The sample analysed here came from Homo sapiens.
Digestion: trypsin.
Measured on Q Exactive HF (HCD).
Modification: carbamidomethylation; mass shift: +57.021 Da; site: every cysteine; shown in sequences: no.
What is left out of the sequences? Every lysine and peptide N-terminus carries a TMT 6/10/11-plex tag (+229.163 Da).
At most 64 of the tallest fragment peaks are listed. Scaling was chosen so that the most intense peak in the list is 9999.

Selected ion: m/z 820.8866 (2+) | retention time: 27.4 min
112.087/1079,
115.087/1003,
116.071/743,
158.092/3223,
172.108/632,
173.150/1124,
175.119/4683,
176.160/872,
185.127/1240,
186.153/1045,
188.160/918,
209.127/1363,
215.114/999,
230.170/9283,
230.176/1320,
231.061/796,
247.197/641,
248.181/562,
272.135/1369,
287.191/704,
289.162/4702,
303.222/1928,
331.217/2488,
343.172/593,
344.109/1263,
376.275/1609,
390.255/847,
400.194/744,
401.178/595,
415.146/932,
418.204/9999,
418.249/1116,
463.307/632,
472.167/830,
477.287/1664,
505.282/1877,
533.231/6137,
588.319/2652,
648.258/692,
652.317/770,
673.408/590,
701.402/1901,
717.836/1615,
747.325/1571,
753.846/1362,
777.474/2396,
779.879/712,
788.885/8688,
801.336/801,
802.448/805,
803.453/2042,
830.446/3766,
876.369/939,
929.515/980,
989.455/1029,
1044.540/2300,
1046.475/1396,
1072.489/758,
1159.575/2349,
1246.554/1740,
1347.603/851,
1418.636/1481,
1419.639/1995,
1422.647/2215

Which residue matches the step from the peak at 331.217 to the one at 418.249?
The gap is 87.032, which matches serine (S), residue mass 87.032.

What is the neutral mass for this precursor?
With 1.00728 as the proton mass, (m/z − 1.00728) × 2 = 1639.759 Da.

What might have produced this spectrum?
TSSM[Oxidation]LEVDDEGGR, probability 99%

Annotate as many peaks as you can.
- 112.087: Imm-R-NH3
- 158.092: y1-NH3
- 175.119: y1
- 215.114: y2-NH3
- 230.170: cleaved tag
- 272.135: y3-NH3
- 289.162: y3
- 303.222: a1
- 331.217: b1
- 390.255: a2
- 400.194: y4-H2O
- 401.178: y4-NH3
- 418.204: y4
- 418.249: b2
- 477.287: a3
- 505.282: b3
- 533.231: y5
- 588.319: b4-CH4SO
- 648.258: y6
- 652.317: b4
- 701.402: b5-CH4SO
- 747.325: y7
- 788.885: prec-CH4SO++
- 830.446: b6-CH4SO
- 876.369: y8
- 929.515: b7-CH4SO
- 989.455: y9
- 1044.540: b8-CH4SO
- 1072.489: y10-CH4SO
- 1159.575: b9-CH4SO
- 1246.554: y12-CH4SO

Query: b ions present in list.
b1, b2, b3 and b4.

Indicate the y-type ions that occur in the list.
y1, y3, y4, y5, y6, y7, y8 and y9.

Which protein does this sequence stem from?
Inositol 1,4,5-trisphosphate-gated calcium channel ITPR3 (ITPR3, Q14573), residues 1041 to 1053.

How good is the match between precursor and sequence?
The theoretical m/z is 820.8854, which gives an error of +1.5 ppm.